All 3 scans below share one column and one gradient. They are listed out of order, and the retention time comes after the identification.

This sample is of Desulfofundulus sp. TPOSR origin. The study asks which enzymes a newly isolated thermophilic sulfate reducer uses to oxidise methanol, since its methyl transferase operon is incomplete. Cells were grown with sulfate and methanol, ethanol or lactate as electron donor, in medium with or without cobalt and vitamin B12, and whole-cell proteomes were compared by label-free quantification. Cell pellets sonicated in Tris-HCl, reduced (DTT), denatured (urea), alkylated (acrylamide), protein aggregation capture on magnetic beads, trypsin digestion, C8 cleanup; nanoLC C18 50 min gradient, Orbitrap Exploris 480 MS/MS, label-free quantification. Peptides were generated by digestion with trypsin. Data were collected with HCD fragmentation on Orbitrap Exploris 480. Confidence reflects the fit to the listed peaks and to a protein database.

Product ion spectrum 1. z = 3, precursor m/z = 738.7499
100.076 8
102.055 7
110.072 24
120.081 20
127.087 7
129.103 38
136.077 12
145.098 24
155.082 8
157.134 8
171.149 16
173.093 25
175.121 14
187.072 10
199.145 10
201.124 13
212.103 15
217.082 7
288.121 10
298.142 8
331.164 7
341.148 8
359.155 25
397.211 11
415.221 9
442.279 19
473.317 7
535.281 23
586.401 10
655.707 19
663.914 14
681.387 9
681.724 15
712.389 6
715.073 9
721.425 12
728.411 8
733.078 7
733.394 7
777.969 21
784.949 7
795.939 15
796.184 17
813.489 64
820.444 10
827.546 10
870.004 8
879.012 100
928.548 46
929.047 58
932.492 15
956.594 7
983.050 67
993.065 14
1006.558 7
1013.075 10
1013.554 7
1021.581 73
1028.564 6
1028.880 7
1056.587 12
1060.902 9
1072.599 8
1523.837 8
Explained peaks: imm. E = 102.055 | a2 = 145.098 | b2-H2O = 155.082 | b2 = 173.093 | y1 = 175.121 | internal GE = 187.072 | b3-H2O = 212.103 | internal TGE = 288.121 | a4 = 331.164 | b4-H2O = 341.148 | b4 = 359.155 | y4 = 473.317 | y5 = 586.401 | y12++ = 663.914 | y19+++ = 681.387 | y19+++ isotope = 681.724 | y20+++ = 715.073 | y13++ = 721.425 | precursor-NH3+++ = 733.078 | y14++ = 777.969 | y15++ = 813.489 | y8 = 827.546 | y16-H2O++ = 870.004 | y16++ = 879.012 | y17++ = 928.548 | y17++ isotope = 929.047 | y9 = 956.594 | y18++ = 993.065 | y19-NH3++ = 1013.075 | y19++ = 1021.581
Proposed sequence: ATGEVMAIDRTLEGALLKAVR (secure)
tR = 42.5 min

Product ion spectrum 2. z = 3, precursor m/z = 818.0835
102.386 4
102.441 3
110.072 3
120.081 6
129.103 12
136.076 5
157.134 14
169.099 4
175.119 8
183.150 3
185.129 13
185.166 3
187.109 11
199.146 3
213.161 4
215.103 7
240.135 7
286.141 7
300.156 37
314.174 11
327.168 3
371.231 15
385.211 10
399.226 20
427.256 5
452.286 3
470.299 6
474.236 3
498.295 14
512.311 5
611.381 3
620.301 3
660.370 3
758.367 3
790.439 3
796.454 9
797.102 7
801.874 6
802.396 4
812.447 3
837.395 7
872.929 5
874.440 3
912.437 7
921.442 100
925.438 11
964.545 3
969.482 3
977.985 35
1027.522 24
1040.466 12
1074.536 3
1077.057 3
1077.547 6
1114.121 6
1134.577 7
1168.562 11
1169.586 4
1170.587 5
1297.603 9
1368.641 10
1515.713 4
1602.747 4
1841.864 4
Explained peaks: imm. F = 120.081 | a2 = 157.134 | internal PA = 169.099 | y1 = 175.119 | b2 = 185.129 | internal VL-CO = 185.166 | internal DV-CO = 187.109 | internal VV = 199.146 | internal VL = 213.161 | internal DV = 215.103 | internal PAA = 240.135 | internal ADV = 286.141 | b3 = 300.156 | internal DVV = 314.174 | internal PAAS = 327.168 | a4 = 371.231 | internal ADVV = 385.211 | b4 = 399.226 | internal DVVL = 427.256 | a5 = 470.299 | internal PAASF = 474.236 | b5 = 498.295 | b6 = 611.381 | y5 = 620.301 | y13++ = 758.367 | y14++ = 801.874 | y15++ = 837.395 | y17-H2O++ = 912.437 | y17++ = 921.442 | y8 = 925.438 | y18-NH3++ = 969.482 | y18++ = 977.985 | y19++ = 1027.522 | y9 = 1040.466 | y20++ = 1077.057 | y21++ = 1134.577 | y10 = 1168.562 | y11 = 1297.603 | y12 = 1368.641 | y13 = 1515.713 | y14 = 1602.747 | y17 = 1841.864
Proposed sequence: LADVVLPAASFAEKDGTFTNTER (secure)
tR = 32.0 min

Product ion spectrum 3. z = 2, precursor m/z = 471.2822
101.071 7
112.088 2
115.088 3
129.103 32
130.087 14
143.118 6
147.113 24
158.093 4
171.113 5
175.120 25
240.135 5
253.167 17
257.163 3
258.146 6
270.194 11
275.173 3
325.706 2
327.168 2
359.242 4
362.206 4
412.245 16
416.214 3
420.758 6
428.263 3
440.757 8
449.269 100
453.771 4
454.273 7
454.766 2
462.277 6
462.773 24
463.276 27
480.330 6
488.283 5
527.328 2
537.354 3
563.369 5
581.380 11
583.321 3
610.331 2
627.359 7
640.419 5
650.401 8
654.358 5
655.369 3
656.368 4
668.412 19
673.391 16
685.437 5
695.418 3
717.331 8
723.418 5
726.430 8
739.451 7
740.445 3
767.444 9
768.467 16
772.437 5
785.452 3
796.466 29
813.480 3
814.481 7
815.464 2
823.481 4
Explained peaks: imm. R-NH3 = 112.088 | y1-NH3 = 158.093 | a2 = 171.113 | y1 = 175.120 | y2-H2O = 270.194 | y3 = 359.242 | y7-NH3++ = 412.245 | y7++ = 420.758 | b4 = 454.273 | precursor-H2O++ = 462.277 | precursor-NH3++ = 462.773 | precursor-NH3++ isotope = 463.276 | y4 = 488.283 | b5 = 583.321 | y5-NH3 = 627.359 | b6 = 654.358 | y6-NH3 = 726.430 | a7 = 739.451 | b7 = 767.444 | y7-NH3 = 823.481
Proposed sequence: TPVREAIR (secure)
tR = 9.1 min